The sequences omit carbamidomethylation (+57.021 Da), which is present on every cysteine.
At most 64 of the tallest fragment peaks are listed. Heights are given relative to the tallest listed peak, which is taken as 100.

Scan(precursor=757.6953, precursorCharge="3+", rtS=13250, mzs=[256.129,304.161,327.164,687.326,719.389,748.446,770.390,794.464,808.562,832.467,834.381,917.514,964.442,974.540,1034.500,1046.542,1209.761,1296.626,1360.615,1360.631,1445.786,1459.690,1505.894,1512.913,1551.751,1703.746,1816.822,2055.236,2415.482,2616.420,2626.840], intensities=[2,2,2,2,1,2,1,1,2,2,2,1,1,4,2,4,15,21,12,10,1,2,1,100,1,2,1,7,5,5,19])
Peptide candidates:
#1 [Acetyl]-AAAAQLEDVPNDSLFHEVM[Oxidation]R [0.90]
Mods: acetylation on the N-terminus and oxidation on M19 | Elemental formula: C97H151N27O34S | Monoisotopic mass: 2270.0637 Da | Share of listed intensity explained: 21% | Cleavages seen: 9 of 19 | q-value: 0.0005 | Protein match: adenylate kinase (LOC112275717, A9RQJ3) | Residues: 2-21 | Organism: Physcomitrium patens | Neutral mass: 2270.064 Da | Residues the ladder does not order: A1-A3, E7-D8, P10-D12, S13-L14, H16-R20
Marked peaks: 256.129 = b3, 327.164 = b4, 687.326 = y5, 770.390 = y6-CH4SO, 834.381 = y6, 964.442 = y16-NH3²⁺, 1034.500 = y8, 1296.626 = y11-CH4SO, 1360.631 = y11, 1459.690 = y12, 1703.746 = y14, 1816.822 = y15

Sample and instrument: Taxonomy: Physcomitrium patens. Proteins were proteolysed with trypsin. Recorded on LTQ Orbitrap Velos.